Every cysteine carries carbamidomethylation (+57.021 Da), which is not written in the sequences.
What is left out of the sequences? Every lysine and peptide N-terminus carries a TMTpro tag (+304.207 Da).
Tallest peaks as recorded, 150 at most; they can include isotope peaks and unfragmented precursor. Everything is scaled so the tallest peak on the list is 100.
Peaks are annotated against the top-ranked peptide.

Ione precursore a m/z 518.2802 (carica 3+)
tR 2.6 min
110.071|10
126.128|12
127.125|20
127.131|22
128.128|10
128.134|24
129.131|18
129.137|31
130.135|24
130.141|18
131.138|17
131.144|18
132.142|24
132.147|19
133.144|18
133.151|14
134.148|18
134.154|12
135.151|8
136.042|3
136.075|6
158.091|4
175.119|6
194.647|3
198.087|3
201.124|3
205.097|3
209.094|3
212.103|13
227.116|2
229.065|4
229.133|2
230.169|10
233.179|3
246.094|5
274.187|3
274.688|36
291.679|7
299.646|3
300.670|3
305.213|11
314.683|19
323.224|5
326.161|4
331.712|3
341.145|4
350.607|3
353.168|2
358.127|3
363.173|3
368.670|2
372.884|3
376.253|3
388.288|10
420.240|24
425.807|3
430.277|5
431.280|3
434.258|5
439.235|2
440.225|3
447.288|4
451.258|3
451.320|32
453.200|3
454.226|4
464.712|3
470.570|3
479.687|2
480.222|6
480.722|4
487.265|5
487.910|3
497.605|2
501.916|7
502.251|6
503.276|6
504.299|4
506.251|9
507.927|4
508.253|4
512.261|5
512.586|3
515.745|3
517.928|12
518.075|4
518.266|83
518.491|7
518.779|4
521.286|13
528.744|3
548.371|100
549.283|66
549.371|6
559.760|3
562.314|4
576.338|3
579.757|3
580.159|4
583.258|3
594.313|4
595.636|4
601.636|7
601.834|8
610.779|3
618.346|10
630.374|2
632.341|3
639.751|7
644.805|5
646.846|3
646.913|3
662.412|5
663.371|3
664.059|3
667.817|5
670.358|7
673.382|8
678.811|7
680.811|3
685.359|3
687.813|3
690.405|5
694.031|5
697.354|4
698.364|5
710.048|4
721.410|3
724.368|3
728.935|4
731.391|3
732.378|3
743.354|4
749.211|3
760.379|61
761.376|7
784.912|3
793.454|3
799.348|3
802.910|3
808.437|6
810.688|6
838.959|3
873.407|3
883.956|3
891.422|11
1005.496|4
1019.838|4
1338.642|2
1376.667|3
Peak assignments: y(1) (451.320); y(2) (548.371); y(2)^2 (274.688); y(3) (662.412); y(3)^2 (331.712); y(4) (793.454); b(1) (420.240); b(2) (549.283); b(4) (760.379); b(5) (891.422); b(4)-NH3 (743.354); b(5)-H2O (873.407); a(2) (521.286); a(3) (618.346); a(4) (732.378); internal PN (212.103); internal EPN (341.145); cleaved tag (305.213); tag reporter (126.128); tag reporter (127.125); tag reporter (127.131); tag reporter (128.128); tag reporter (128.134); tag reporter (129.131); tag reporter (129.137); tag reporter (130.135); tag reporter (130.141); tag reporter (131.138); tag reporter (131.144); tag reporter (132.142); tag reporter (132.147); tag reporter (133.144); tag reporter (133.151); tag reporter (134.148); tag reporter (134.154); tag reporter (135.151); y(2) 13C (549.371); b(4) 13C (761.376)
Ranking:
* DEPNMNPK | firm
Chemical formula: C54[13C]14H111N13[15N]4O21S | Calculated monoisotopic mass: 1551.8212 Da | Precursor error: -1.6 ppm | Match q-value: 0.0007 | Observed mass: 1551.819 Da

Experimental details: The sample derives from Homo sapiens. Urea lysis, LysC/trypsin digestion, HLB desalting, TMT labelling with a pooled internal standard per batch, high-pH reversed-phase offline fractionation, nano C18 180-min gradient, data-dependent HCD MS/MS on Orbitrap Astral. Conditions of this sample: run type: fraction series; material: spinal cord tissue; extract: high-pH reversed-phase peptide fraction; fraction: 58. Enzymatic digestion was performed using trypsin. Acquisition details: instrument Orbitrap Astral, fragmentation HCD.